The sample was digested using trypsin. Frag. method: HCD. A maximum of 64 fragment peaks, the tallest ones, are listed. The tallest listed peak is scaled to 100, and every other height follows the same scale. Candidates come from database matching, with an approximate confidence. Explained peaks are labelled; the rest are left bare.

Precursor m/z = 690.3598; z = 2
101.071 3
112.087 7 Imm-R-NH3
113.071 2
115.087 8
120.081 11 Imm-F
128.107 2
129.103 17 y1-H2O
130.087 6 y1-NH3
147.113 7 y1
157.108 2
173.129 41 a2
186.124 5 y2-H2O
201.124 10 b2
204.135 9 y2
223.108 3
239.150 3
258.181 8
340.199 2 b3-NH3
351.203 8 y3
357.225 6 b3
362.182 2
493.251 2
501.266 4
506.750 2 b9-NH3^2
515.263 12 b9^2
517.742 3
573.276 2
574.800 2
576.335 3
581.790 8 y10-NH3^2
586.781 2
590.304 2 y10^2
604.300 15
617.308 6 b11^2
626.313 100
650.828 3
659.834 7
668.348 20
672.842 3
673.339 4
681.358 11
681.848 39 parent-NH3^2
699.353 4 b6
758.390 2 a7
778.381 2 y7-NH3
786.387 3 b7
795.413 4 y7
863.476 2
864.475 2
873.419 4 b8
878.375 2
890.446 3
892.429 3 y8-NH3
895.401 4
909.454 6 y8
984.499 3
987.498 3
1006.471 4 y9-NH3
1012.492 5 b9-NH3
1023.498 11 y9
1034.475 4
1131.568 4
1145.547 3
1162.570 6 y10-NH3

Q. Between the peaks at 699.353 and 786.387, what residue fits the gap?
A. The spacing of 87.034 matches serine (S), whose residue mass is 87.032.

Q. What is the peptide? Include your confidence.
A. TVRNNNSSRFGK
Probability correct: 0.99

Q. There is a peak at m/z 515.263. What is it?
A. The ion observed at m/z 515.263 is b9^2. It represents the first 9 residues (TVRNNNSSR), charge 2+.

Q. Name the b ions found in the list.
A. b2, b3, b6, b7, b8, b9 and b11.

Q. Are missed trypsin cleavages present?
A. Yes: after R3 and R9 (2 in all).

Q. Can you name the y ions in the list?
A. y1, y2, y3, y7, y8, y9 and y10.